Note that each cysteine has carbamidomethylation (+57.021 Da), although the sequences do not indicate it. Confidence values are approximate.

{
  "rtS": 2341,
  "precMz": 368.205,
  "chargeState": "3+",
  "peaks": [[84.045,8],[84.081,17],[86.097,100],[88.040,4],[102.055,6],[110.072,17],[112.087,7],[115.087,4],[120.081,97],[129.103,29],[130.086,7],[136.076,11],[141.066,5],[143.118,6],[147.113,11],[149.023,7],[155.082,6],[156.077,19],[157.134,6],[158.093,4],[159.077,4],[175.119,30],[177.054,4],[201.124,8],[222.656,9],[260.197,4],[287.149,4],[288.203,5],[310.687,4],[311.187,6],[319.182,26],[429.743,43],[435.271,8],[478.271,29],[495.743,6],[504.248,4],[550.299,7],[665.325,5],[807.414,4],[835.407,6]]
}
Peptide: unidentified

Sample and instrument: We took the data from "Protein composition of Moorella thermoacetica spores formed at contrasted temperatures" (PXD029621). The specimen is from Moorella thermoacetica ATCC 39073. Recorded for this sample: strain: ATCC 39073; material: spores; treatment: sporulation at 55 °C; medium: meat liver agar; extract: total spore protein extract. The sample was digested using trypsin. Instrument: Exactive Plus (fragmentation by HCD).